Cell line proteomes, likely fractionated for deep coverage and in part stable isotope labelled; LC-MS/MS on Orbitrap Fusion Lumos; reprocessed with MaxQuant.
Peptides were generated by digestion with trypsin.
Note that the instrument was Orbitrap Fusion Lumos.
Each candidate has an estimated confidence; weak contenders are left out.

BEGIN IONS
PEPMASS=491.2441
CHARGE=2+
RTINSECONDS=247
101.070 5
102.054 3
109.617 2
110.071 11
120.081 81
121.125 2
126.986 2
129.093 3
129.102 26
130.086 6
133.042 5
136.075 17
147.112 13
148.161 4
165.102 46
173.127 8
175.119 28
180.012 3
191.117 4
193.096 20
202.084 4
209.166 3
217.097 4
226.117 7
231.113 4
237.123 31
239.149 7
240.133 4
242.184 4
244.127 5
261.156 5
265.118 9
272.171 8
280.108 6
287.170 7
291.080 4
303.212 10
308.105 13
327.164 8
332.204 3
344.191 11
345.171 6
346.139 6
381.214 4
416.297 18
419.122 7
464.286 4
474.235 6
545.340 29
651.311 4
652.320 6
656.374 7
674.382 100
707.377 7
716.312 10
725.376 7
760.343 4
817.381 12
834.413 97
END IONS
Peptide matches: {"FC[Carbamidomethyl]EEIKR": "99%"}
Chemical formula: C42H68N12O13S
Theoretical neutral mass: 980.4750 Da
Error: -1.3 ppm
Explained intensity: 54%
Cleavages seen: 6 of 6
Order not fixed by the main ion series: none
Peak annotations:
  175.12 y_1
  303.21 y_2
  416.30 y_3
  545.34 y_4
  674.38 y_5
  834.41 y_6
  308.11 b_2
  656.37 y_5-H2O
  817.38 y_6-NH3
  280.11 a_2
  242.18 internal IK
  419.12 internal C[Carbamidomethyl]EE
  102.05 imm E
  120.08 imm F
  133.04 imm C(cam)